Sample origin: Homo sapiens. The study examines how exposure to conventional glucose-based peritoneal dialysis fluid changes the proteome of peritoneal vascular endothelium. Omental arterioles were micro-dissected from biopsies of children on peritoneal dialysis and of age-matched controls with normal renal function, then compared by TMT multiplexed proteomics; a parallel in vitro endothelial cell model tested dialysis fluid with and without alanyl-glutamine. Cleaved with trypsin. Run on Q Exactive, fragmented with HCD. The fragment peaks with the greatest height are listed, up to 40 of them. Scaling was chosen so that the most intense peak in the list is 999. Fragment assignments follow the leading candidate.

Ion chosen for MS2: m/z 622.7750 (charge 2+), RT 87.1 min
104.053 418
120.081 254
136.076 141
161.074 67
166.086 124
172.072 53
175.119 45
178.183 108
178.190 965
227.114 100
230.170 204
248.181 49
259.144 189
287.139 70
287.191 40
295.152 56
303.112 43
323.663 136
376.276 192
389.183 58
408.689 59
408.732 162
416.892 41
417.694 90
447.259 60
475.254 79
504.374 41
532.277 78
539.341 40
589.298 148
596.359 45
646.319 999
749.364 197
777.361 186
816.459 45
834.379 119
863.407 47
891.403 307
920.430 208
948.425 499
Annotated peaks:
166.086  y_1 +F
287.191  b_1 +(tmt)-G
475.254  b_3 +GM
532.277  b_4 +G
589.298  b_5 +G
646.319  b_6 +G
777.361  b_7 +M
834.379  b_8 +G
891.403  b_9 +G
948.425  b_10 +G
447.259  a_3
749.364  a_7
863.407  a_9
920.430  a_10
172.072  int(GGG)
303.112  int(GMGG)
104.053  imm(M)
120.081  imm(F)
230.170  intact tag
Plausible peptides:
1) (tmt)-GGMGGGMGGGMF	very strong
Modifications: a TMT 6/10/11-plex tag on the N-terminus
Theoretical neutral mass: 1243.5351 Da
Precursor mass error: +0.3 ppm
Bonds covered: 10 of 11
Protein: 60 kDa heat shock protein, mitochondrial (HSPD1, P10809)
Organism: Homo sapiens
Specificity: one end was not made by the enzyme
Order not shown by the fragments: G2-M3